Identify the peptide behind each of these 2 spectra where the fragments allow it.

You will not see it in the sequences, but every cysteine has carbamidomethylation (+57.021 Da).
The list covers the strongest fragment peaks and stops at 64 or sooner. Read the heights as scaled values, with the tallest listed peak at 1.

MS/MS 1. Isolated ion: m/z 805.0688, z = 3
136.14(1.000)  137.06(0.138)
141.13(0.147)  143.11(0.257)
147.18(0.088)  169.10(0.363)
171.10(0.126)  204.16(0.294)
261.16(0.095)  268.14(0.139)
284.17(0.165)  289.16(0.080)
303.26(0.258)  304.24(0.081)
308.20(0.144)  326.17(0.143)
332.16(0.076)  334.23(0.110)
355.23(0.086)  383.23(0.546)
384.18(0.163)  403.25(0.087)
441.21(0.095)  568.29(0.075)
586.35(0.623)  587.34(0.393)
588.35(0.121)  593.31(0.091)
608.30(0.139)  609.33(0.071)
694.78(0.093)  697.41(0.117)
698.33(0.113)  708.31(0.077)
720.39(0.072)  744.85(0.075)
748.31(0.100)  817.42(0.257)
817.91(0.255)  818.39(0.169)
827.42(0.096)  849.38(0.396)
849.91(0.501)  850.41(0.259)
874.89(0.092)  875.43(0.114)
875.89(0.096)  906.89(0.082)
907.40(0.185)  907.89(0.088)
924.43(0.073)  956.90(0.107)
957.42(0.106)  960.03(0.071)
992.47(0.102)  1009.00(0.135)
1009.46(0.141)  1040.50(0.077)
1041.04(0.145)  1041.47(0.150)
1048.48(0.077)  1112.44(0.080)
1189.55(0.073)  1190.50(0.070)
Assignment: none found

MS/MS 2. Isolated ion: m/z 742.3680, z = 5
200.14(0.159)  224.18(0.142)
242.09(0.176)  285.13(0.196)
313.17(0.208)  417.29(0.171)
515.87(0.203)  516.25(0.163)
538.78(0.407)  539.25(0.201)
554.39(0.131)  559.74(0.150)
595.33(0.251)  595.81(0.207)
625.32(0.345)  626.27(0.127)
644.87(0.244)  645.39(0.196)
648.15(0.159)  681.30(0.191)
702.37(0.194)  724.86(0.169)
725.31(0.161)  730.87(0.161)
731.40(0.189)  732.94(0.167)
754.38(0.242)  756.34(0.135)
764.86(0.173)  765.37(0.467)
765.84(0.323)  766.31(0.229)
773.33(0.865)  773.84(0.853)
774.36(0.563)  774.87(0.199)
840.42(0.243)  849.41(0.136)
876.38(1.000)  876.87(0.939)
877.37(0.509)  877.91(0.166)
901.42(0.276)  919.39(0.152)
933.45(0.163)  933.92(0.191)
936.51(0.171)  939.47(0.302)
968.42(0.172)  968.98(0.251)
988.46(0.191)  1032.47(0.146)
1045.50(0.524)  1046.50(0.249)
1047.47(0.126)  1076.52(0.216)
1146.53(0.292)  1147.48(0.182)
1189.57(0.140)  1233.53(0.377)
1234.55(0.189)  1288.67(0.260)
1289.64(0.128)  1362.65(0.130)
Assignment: GRPTVEAEVHLVN(+0.98)GSM(+15.99)GLAQVPSGASTGSFEAHELR [probable]
Peak assignments:
mz,ion
313.17,y5^2
417.29,y3
538.78,b10^2
554.39,y4
595.33,b11^2
625.32,y5
626.27,y5 isotope
644.87,b12^2
681.30,y13^2
702.37,b13^2
724.86,y14^2
730.87,b14^2
754.38,y6
773.33,y15^2
840.42,b8
876.38,b17^2
901.42,y7
933.45,b18^2
939.47,b9
968.42,b19^2
988.46,y8
1032.47,b20^2
1045.50,y9
1046.50,y9 isotope
1076.52,b10
1146.53,y10
1147.48,y10 isotope
1189.57,b11
1233.53,y11
1234.55,y11 isotope
1288.67,b12
1289.64,b12 isotope

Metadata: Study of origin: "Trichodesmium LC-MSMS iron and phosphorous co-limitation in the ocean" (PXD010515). The analysed material came from Trichodesmium erythraeum IMS101. The sample: strain: IMS101. Protease for the digest: trypsin. MS instrument: Orbitrap Fusion. MS2 resolution: low (0.5 m/z tolerance).